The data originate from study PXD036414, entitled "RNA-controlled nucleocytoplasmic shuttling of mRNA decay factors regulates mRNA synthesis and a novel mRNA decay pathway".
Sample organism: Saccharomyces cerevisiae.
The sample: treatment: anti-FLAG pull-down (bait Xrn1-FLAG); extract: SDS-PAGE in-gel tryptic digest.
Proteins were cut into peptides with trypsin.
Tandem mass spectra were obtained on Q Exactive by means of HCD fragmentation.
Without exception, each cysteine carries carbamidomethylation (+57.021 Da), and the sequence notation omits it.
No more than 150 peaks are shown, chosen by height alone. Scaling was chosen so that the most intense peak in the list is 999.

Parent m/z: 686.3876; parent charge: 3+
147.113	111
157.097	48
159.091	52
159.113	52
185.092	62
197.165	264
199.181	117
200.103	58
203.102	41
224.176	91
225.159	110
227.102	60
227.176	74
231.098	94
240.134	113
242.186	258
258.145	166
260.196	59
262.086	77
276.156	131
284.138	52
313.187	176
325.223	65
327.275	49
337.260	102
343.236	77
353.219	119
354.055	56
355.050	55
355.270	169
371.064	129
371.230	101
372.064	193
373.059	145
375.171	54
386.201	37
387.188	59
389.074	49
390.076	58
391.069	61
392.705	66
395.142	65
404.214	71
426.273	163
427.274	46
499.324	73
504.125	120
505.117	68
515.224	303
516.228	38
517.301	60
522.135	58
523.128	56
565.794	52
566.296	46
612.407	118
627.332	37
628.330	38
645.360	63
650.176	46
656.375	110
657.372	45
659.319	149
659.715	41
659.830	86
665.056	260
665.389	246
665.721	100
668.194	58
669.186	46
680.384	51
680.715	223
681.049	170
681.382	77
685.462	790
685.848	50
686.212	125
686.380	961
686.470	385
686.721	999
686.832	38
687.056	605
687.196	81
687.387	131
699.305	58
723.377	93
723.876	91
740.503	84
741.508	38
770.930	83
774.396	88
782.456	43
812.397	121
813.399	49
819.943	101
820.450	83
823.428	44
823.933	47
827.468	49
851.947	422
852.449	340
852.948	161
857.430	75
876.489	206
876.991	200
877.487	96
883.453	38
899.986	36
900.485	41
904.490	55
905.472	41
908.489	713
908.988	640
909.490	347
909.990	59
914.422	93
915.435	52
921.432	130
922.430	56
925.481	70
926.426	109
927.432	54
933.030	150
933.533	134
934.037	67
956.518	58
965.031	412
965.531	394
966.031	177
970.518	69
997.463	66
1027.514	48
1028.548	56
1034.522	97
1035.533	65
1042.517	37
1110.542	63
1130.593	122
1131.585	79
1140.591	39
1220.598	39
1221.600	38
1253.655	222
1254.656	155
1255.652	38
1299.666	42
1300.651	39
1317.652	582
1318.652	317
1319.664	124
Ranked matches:
1) KLIGSIKPWLM[+15.9949]EQLQEK - firm
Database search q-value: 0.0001 | Taxon: Saccharomyces cerevisiae | Stretches of unproven order: none
Peak identities:
mz,ion
147.11,y1
159.09,imm. W
199.18,int(LI-CO)
224.18,b2-H2O
225.16,b2-NH3
227.18,int(LI)
242.19,b2
258.15,y2-H2O
276.16,y2
284.14,int(PW)
327.28,a3
337.26,b3-H2O
355.27,b3
371.23,int(LIGS)
386.20,y3-H2O
387.19,y3-NH3
404.21,y3
426.27,int(SIKP)
427.27,int(SIKP) isotope
499.32,b5
517.30,y4
612.41,b6
628.33,y5-NH3
645.36,y5
665.06,parent-CH4SO^3
665.39,parent-CH4SO^3 isotope
665.72,parent-CH4SO^3 2nd isotope
680.38,parent-H2O^3
680.72,parent-NH3^3
681.05,parent-NH3^3 isotope
681.38,parent-NH3^3 2nd isotope
723.38,y11^2
723.88,y11^2 isotope
740.50,b7
741.51,b7 isotope
770.93,b13^2
774.40,y6
819.94,y14-CH4SO^2
820.45,y14-CH4SO^2 isotope
823.43,y13^2
823.93,y13^2 isotope
827.47,b14^2
851.95,y14^2
852.45,y14^2 isotope
852.95,y14^2 2nd isotope
876.49,y15-CH4SO^2
876.99,y15-CH4SO^2 isotope
877.49,y15-CH4SO^2 2nd isotope
908.49,y15^2
908.99,y15^2 isotope
909.49,y15^2 2nd isotope
909.99,y15^2 3rd isotope
921.43,y7
922.43,y7 isotope
933.03,y16-CH4SO^2
933.53,y16-CH4SO^2 isotope
934.04,y16-CH4SO^2 2nd isotope
956.52,y16-NH3^2
965.03,y16^2
965.53,y16^2 isotope
966.03,y16^2 2nd isotope
970.52,y8-CH4SO
1034.52,y8
1035.53,y8 isotope
1220.60,y9
1221.60,y9 isotope
1253.66,y10-CH4SO
1254.66,y10-CH4SO isotope
1255.65,y10-CH4SO 2nd isotope
1317.65,y10
1318.65,y10 isotope
1319.66,y10 2nd isotope